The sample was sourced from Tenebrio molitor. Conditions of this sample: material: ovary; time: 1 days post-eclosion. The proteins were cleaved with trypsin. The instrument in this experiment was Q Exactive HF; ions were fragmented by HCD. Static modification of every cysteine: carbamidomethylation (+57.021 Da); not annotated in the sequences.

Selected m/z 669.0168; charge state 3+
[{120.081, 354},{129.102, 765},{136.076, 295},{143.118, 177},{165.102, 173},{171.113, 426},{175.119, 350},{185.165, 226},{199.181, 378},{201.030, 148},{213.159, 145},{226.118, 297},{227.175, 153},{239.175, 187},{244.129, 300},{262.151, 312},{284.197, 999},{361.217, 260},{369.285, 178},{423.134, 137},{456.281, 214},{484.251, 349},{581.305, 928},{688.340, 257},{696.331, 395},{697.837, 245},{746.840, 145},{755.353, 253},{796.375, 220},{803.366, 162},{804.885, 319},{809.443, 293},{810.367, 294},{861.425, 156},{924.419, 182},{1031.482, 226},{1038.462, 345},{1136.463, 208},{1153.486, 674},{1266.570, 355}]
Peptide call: LGLIVDKIDNNNDGYVSR - 99%
Modified residues: none | Chemical formula: C86H141N25O30 | Mass error: +0.5 ppm | Explained intensity: 72% | Bonds covered: 15 of 17 | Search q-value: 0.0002 | From protein: Reticulocalbin-3 (GEV33_013324, A0A8J6L2S1) | Residues: 147-164 | Precursor neutral mass: 2004.029 Da
Peak labels:
m/z 136.076: imm. Y
m/z 143.118: a2
m/z 171.113: b2
m/z 175.119: y1
m/z 185.165: IV-28 internal
m/z 199.181: LI-28 internal
m/z 213.159: IV internal
m/z 227.175: LI internal
m/z 244.129: DK internal
m/z 262.151: y2
m/z 284.197: b3
m/z 361.217: y3
m/z 456.281: IVDK internal
m/z 581.305: y5
m/z 696.331: y6
m/z 697.837: y12^2+
m/z 746.840: y13-17^2+
m/z 755.353: y13^2+
m/z 796.375: y14-17^2+
m/z 804.885: y14^2+
m/z 810.367: y7
m/z 861.425: y15^2+
m/z 924.419: y8
m/z 1038.462: y9
m/z 1136.463: y10-17
m/z 1153.486: y10
m/z 1266.570: y11